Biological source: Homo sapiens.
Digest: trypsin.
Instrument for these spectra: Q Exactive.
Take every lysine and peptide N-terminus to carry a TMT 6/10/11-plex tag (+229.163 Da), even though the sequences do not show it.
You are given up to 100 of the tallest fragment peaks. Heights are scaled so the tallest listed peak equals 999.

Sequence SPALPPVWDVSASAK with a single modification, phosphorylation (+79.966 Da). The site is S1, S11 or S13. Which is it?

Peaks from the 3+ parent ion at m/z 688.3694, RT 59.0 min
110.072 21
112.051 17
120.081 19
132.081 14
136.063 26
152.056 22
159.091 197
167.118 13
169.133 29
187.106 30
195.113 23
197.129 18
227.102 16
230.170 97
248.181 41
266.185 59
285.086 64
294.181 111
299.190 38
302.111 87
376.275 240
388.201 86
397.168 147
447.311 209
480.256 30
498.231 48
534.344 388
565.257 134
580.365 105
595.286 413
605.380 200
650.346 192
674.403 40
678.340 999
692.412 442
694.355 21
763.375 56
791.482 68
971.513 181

The evidence from b4 at 678.340, y5 at 692.412 and b7 at 971.513 fits S1 and not S11. Checked against y3 at 534.344, b4 at 678.340 and y5 at 692.412: S1 fits, no fit for S13. Modification site S1, peptide S(ph)PALPPVWDVSASAK.

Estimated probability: 0.99
Peak annotations: imm W = 159.091, PP-CO internal = 167.118, PV-CO internal = 169.133, VS internal = 187.106, PP internal = 195.113, PV internal = 197.129, tag ion = 230.170, PPV internal = 294.181, WD internal = 302.111, y1 = 376.275, b1 = 397.168, y2 = 447.311, PPVW internal = 480.256, PVWD internal = 498.231, y3 = 534.344, b3 = 565.257, b4-H3PO4 = 580.365, PPVWD internal = 595.286, y4 = 605.380, a4 = 650.346, y5-H2O = 674.403, b4 = 678.340, y5 = 692.412, PPVWDV internal = 694.355, y6 = 791.482, b7 = 971.513